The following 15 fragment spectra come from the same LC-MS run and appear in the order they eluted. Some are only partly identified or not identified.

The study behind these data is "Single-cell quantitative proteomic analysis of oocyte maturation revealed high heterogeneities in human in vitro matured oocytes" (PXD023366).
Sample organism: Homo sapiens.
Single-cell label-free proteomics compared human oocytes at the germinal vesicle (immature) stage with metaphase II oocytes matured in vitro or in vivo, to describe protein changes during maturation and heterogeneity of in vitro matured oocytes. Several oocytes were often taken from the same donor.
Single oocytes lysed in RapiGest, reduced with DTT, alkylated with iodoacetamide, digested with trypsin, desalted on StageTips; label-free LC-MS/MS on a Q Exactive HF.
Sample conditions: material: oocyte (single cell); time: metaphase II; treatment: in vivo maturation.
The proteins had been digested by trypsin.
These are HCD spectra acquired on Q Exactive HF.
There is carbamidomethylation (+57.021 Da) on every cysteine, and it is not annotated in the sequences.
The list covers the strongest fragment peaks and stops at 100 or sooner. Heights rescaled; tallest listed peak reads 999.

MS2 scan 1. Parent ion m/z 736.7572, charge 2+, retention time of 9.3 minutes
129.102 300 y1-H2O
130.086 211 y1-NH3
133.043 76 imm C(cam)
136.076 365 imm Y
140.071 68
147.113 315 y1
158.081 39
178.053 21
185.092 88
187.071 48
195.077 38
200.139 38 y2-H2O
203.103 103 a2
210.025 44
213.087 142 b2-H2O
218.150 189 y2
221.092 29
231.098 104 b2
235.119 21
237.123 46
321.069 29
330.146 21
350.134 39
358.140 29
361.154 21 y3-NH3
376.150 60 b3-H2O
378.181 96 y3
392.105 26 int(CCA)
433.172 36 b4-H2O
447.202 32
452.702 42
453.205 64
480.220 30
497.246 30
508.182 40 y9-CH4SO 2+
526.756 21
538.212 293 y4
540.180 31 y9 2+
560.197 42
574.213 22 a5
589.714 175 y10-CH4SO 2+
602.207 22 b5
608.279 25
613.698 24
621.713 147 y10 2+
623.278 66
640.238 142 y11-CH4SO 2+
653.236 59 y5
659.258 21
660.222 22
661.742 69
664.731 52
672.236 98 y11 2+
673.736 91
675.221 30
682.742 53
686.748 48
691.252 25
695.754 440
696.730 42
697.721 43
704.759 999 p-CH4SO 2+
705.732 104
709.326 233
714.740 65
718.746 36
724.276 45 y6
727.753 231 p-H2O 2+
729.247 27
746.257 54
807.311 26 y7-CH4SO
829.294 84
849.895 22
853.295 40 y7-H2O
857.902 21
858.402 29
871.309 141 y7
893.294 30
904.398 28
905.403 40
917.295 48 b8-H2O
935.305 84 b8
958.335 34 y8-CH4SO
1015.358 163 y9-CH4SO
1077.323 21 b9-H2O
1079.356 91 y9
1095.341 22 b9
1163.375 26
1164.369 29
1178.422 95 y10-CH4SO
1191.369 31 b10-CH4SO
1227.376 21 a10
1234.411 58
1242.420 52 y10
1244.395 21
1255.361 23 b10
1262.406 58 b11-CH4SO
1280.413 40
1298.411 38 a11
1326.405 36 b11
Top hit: ETYGEM[Oxidation]ADCCAK + a sodium ion in place of a proton (+21.982 Da) (site open)
Certainty: strong, 90%
Not ruled out: none close
Species: Homo sapiens

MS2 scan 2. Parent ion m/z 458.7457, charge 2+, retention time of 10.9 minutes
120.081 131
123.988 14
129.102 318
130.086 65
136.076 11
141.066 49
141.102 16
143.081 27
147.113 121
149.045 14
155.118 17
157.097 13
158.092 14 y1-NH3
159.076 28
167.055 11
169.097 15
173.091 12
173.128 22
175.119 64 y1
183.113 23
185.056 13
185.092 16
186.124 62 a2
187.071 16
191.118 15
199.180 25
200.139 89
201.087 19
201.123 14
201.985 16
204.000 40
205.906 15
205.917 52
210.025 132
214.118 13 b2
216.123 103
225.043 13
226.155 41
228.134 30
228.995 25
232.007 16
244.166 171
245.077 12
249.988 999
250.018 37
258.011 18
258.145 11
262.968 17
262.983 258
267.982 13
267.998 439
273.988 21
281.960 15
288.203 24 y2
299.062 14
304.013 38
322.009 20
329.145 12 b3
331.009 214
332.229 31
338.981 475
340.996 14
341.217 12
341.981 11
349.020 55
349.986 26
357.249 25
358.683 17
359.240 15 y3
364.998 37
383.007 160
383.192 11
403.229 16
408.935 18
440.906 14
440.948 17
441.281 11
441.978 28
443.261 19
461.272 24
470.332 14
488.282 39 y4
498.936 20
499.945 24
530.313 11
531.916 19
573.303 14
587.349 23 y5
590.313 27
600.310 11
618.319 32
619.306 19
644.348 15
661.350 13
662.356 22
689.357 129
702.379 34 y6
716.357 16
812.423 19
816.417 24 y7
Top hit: VNDVEAIR via the M+1 peak
Certainty: strong, 85%
Not ruled out: none close
Formula: C38H66N12O14
Cleavages seen: 7 of 7
Species: Homo sapiens
Order not fixed by the main ion series: none

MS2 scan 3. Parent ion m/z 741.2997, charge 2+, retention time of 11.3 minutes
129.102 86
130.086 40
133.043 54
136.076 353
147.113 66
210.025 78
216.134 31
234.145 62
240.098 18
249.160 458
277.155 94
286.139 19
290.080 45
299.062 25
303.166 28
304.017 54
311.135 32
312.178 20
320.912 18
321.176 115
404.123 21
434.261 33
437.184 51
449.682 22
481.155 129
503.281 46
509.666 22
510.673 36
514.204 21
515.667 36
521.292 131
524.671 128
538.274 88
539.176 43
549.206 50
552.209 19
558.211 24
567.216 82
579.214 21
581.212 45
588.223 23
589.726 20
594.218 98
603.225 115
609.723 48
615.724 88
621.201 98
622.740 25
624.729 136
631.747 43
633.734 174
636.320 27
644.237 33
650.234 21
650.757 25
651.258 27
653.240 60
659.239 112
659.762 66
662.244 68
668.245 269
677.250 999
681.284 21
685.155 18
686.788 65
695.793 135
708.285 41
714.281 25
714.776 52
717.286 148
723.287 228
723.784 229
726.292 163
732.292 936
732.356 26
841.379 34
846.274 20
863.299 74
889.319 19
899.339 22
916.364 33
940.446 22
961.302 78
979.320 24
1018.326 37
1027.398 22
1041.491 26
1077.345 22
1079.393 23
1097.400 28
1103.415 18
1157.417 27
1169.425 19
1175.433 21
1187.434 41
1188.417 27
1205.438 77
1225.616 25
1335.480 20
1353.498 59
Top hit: unassigned

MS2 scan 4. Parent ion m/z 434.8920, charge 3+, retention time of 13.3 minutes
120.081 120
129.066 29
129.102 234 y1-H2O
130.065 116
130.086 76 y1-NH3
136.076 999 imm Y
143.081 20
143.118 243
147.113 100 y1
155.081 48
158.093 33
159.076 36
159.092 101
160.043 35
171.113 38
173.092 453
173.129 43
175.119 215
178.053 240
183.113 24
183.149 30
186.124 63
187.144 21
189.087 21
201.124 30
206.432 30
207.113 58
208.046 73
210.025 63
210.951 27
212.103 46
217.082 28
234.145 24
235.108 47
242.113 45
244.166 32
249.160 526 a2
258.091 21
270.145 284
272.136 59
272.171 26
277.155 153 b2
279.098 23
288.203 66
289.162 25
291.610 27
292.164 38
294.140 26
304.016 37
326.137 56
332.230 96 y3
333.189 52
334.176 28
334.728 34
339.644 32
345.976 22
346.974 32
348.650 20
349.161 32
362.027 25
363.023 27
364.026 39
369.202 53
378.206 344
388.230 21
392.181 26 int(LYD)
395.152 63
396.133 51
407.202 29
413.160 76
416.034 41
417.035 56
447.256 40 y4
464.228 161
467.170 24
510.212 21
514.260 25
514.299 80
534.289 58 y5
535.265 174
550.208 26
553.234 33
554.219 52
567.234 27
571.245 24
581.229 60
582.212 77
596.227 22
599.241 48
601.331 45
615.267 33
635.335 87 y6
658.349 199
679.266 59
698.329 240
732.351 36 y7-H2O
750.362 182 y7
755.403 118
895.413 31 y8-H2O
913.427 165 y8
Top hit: IYLYDTSN[Deamidated]GKK
Certainty: very strong, 98%
Not ruled out: none close
Formula: C59H91N13O20
Cleavages seen: 8 of 10
Species: Homo sapiens
Order not fixed by the main ion series: I1-Y2, G9-K10

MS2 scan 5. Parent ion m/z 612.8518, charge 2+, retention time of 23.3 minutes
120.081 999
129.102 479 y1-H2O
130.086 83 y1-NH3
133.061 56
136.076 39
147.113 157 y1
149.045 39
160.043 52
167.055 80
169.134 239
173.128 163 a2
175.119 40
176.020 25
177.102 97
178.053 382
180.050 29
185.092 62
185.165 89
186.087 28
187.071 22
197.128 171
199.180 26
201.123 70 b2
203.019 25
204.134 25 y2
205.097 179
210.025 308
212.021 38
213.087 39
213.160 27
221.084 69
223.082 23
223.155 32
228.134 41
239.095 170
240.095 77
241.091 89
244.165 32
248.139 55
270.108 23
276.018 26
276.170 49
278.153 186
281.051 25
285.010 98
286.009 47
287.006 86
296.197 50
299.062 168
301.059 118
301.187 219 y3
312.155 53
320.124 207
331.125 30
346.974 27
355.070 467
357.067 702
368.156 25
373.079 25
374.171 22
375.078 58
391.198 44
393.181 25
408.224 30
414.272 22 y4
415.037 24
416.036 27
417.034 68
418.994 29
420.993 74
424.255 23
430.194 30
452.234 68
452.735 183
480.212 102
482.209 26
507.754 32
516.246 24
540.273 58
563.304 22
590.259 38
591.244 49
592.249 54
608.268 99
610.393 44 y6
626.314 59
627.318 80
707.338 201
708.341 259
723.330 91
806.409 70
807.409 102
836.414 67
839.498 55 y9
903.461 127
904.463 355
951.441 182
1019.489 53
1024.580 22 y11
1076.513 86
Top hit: SLGQGTAPVLPGK
Certainty: moderate, 70%
Not ruled out: none close

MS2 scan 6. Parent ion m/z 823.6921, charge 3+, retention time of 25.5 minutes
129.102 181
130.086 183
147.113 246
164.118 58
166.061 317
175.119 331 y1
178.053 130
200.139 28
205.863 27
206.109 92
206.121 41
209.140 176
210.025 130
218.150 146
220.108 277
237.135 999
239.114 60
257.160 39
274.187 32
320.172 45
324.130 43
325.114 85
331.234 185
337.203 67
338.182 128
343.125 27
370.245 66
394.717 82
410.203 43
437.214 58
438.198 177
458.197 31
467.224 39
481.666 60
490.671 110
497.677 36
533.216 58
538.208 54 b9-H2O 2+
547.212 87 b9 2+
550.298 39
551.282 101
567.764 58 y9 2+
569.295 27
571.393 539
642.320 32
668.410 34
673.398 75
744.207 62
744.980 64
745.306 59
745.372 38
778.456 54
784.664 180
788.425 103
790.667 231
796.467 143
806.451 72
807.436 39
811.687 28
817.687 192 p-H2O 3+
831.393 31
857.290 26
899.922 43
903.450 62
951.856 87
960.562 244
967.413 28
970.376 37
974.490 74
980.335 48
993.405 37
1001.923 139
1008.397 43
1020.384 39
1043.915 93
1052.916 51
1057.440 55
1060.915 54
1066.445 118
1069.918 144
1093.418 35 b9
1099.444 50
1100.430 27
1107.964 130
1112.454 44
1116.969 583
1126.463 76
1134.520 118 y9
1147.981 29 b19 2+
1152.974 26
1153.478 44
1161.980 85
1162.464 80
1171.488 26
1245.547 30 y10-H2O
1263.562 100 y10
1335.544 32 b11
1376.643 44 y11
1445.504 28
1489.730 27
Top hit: YVHPLTEEAIEEMERDGLER, carrying an iron(III) ion in place of three protons (+52.911 Da) at an undetermined site
Certainty: weak, 40%
Not ruled out: none close

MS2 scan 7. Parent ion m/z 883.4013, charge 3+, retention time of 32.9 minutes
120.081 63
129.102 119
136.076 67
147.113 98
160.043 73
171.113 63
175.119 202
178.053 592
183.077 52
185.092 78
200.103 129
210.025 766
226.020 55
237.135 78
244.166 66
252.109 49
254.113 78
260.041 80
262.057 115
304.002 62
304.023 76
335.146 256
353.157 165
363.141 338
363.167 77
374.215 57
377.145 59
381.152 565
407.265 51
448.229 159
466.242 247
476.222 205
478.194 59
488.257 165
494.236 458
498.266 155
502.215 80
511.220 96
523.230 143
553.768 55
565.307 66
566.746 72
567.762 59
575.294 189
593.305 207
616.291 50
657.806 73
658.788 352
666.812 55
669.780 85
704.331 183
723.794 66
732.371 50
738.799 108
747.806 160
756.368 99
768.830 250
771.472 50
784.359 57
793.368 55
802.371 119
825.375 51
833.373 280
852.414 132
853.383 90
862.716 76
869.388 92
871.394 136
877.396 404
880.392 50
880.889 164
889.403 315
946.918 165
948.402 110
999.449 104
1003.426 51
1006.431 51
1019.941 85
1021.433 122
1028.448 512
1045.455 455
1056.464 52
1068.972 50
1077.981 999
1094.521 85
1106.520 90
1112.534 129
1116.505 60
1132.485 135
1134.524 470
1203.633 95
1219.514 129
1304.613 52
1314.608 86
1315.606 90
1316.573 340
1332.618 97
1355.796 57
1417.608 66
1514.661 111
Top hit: no peptide assigned

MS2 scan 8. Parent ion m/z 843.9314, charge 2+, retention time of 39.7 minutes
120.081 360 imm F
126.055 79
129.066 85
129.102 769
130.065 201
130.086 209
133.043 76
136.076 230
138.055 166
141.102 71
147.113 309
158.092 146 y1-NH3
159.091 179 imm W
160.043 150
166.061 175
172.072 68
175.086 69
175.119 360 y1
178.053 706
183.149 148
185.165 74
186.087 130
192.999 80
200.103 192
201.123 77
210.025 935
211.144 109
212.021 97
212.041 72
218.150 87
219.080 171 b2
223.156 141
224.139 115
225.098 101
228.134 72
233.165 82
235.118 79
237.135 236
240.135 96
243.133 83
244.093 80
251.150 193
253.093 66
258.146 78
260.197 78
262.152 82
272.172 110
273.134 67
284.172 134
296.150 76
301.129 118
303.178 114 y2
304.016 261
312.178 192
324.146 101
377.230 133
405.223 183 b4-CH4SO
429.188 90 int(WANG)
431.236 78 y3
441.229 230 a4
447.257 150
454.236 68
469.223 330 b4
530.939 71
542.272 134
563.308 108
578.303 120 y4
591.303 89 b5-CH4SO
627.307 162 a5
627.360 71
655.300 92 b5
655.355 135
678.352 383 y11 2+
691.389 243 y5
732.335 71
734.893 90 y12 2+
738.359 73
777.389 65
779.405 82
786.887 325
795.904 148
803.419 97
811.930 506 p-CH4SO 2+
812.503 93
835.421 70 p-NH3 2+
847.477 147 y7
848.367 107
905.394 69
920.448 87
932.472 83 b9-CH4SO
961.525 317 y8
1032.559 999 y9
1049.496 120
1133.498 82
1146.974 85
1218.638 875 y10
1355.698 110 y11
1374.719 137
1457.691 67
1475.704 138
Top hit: AM[Oxidation]LHWANGVLFQQR
Certainty: very strong, 99%
Not ruled out: none close
Formula: C76H115N23O19S
Cleavages seen: 11 of 13
Species: Homo sapiens
Order not fixed by the main ion series: A1-M2, G8-V9

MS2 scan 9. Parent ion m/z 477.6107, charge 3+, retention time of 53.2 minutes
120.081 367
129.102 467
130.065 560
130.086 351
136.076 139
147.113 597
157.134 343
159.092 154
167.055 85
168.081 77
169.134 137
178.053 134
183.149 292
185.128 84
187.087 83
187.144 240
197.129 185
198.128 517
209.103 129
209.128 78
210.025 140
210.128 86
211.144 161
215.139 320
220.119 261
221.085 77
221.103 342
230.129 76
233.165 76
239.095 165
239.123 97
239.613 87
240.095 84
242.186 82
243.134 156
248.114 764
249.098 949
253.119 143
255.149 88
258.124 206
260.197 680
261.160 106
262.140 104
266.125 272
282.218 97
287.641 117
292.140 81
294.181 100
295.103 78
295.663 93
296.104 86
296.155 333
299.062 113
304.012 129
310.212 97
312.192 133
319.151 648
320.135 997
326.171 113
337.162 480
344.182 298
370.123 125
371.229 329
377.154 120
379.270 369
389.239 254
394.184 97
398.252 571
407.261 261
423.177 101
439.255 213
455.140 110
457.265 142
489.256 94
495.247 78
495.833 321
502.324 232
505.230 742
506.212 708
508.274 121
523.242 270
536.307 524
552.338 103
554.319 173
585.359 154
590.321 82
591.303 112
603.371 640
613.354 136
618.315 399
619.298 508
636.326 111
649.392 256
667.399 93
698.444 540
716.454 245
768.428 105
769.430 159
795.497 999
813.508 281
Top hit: none found

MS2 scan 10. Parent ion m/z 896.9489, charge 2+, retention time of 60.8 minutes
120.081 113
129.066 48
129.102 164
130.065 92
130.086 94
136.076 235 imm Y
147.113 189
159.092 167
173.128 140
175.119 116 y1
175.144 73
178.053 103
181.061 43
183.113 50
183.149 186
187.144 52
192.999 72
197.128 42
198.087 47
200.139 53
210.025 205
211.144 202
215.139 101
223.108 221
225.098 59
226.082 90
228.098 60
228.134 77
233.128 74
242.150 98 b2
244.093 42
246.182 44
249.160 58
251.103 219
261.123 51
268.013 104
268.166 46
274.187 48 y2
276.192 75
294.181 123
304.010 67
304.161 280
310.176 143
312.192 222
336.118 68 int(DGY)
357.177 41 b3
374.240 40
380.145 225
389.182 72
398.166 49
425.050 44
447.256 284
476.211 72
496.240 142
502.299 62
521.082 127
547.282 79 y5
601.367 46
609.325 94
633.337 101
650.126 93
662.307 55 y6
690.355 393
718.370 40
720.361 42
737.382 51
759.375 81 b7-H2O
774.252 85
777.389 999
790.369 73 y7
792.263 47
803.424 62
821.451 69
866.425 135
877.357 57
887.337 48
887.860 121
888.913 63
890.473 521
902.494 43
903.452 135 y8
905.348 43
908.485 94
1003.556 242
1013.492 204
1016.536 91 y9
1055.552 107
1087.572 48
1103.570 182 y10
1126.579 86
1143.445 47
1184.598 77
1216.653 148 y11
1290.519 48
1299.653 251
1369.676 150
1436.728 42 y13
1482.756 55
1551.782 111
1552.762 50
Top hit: IQDGYLSLLQDSGEVR
Certainty: strong, 90%
Not ruled out: none close
Formula: C77H125N21O28
Cleavages seen: 11 of 15
Species: Homo sapiens
Order not fixed by the main ion series: I1-Q2, G4-Y5, S12-E14

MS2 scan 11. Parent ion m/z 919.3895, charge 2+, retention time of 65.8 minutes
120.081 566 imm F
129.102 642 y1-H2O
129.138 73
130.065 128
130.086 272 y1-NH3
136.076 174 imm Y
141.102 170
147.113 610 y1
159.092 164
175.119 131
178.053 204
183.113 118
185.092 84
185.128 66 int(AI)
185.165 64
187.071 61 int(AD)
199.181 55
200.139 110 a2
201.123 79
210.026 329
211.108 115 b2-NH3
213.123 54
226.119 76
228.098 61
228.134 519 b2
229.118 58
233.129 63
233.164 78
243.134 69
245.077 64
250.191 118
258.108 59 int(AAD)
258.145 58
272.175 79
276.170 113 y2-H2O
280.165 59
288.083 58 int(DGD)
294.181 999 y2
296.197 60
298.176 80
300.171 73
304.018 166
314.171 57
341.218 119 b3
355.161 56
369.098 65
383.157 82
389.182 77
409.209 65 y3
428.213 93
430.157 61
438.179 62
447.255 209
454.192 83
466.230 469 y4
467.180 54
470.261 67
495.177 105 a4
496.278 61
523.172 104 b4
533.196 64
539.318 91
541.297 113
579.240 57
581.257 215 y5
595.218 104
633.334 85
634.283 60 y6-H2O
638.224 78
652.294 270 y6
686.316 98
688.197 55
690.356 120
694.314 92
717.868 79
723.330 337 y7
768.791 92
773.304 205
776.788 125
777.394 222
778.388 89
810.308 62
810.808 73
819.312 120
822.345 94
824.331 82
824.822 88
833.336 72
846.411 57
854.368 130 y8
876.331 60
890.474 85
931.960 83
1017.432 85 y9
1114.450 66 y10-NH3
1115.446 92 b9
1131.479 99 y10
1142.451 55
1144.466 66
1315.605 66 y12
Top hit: LNLEAINYMAADGDFK plus an iron(III) ion in place of three protons (+52.911 Da), site not determined
Certainty: strong, 90%
Not ruled out: none close
Species: Homo sapiens

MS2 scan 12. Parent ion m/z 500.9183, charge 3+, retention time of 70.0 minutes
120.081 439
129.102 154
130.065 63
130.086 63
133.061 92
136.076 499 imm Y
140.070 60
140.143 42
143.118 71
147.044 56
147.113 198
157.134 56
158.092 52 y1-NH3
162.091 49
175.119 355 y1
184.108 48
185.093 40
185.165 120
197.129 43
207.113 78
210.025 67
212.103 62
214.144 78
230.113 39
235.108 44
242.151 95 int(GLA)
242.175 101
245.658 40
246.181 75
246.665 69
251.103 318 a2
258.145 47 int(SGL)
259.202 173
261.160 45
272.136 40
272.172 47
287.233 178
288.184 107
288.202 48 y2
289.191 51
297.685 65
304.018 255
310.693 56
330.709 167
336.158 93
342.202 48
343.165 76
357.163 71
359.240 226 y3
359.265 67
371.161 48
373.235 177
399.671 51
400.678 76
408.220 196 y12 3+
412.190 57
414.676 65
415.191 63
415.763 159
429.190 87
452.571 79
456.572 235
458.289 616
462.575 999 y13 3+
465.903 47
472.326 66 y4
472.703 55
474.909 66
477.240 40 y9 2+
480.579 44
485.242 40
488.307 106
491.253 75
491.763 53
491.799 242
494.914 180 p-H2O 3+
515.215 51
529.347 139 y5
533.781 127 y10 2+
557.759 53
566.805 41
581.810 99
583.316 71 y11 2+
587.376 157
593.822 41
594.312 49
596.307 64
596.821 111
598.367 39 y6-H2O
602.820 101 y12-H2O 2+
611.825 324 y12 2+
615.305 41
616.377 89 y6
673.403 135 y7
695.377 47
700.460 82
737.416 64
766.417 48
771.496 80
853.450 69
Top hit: DYGVLLEGSGLALR plus a calcium ion in place of two protons (+37.947 Da), site not determined
Certainty: strong, 90%
Not ruled out: none close
Species: Homo sapiens

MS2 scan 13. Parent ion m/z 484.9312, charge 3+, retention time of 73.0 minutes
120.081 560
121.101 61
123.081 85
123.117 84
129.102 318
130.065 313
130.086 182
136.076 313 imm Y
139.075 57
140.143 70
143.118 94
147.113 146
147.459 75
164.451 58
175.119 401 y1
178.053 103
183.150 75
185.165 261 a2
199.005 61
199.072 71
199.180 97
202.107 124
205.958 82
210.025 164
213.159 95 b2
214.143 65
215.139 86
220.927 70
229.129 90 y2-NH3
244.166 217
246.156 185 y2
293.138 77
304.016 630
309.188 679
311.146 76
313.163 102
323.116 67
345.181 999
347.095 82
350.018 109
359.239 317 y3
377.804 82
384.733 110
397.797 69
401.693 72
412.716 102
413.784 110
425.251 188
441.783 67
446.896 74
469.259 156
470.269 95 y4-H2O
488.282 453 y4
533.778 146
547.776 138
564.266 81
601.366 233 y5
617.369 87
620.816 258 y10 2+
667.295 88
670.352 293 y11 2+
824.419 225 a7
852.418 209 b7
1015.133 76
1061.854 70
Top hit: IVILPDYLEIAR plus a calcium ion in place of two protons (+37.947 Da), site not determined
Certainty: strong, 90%
Not ruled out: none close
Species: Homo sapiens

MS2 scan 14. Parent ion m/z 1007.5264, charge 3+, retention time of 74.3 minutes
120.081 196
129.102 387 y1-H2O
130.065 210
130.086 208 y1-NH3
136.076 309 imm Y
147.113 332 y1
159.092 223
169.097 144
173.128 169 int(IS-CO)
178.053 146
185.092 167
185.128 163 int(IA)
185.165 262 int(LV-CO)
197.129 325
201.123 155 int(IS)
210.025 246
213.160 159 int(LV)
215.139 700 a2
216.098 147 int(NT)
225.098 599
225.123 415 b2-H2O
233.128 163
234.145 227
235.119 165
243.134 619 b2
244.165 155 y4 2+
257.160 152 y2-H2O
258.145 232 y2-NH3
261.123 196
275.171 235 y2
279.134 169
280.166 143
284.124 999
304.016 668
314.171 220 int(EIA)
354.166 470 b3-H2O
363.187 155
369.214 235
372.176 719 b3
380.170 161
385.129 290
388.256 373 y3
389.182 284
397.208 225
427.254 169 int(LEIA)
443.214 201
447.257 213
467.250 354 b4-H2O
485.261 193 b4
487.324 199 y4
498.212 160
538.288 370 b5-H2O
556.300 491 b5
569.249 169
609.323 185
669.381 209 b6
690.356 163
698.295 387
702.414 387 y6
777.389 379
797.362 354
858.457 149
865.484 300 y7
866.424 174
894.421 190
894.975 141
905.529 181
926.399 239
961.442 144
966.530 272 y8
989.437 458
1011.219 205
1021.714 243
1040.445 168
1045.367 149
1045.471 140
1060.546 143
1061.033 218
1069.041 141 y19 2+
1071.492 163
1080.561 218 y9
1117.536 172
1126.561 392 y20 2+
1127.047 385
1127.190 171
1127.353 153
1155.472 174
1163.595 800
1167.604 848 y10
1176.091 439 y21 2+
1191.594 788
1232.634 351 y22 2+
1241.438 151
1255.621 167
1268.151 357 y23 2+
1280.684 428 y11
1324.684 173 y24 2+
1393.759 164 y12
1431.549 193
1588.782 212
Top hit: ELEIALVDQGDADKEIISNTYSQVLQK via the M+1 peak
Certainty: very strong, 99%
Not ruled out: none close
Formula: C131H215N33O48
Cleavages seen: 18 of 26
Species: Homo sapiens
Order not fixed by the main ion series: E1-L2, Q9-E15, S22-Q23

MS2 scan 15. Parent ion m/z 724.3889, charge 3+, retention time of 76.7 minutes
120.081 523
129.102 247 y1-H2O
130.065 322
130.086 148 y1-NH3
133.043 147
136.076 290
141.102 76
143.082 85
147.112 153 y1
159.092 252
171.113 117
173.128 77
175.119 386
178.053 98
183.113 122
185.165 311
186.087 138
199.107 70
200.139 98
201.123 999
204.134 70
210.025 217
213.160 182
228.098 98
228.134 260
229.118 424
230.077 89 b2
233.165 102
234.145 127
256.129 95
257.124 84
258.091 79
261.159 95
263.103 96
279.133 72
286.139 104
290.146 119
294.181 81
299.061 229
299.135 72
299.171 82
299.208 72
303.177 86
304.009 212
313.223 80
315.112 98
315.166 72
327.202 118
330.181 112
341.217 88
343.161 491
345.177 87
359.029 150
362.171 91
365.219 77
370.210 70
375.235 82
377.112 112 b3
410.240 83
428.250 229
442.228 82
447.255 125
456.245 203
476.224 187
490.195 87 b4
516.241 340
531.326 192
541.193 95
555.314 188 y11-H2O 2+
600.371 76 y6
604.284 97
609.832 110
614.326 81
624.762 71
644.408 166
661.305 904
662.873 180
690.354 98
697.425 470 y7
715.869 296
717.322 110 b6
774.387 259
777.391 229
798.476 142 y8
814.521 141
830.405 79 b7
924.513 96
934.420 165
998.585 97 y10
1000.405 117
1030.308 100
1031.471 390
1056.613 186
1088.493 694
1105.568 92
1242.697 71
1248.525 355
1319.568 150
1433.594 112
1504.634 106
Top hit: NDM[Oxidation]LLNINVESLTPPVASVK via the M+1 peak
Certainty: strong, 85%
Not ruled out: none close
Formula: C94H160N24O32S
Cleavages seen: 10 of 19
Species: Homo sapiens
Order not fixed by the main ion series: N1-D2, L5-N6, N8-E10, S11-L12, P15-V19